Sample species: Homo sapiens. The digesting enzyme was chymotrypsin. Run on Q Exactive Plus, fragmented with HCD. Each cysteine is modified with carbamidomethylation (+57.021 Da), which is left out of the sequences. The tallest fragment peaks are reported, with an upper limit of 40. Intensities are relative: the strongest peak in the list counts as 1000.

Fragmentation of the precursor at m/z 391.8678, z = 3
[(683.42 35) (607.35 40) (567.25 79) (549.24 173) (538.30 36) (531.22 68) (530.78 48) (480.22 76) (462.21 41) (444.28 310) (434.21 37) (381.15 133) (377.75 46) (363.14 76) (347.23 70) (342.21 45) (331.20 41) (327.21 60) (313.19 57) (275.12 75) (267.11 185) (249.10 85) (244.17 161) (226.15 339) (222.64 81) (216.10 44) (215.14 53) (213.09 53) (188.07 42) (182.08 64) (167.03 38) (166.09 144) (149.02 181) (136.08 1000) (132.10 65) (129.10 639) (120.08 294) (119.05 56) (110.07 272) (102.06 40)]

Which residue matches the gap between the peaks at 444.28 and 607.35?
The gap equals 163.07 and corresponds to tyrosine (Y), which has a residue mass of 163.06.

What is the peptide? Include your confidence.
EHNVSYPKSL
Certainty: 0.99

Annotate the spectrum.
{"102.06": "a1", "110.07": "Imm-H", "132.10": "y1", "136.08": "Imm-Y", "222.64": "y4++", "226.15": "int(PK)", "249.10": "b2-H2O", "267.11": "b2", "275.12": "b5-H2O++", "313.19": "int(PKS)", "347.23": "y3", "363.14": "b3-H2O", "381.15": "b3", "444.28": "y4", "462.21": "b4-H2O", "480.22": "b4", "549.24": "b5-H2O", "567.25": "b5", "607.35": "y5"}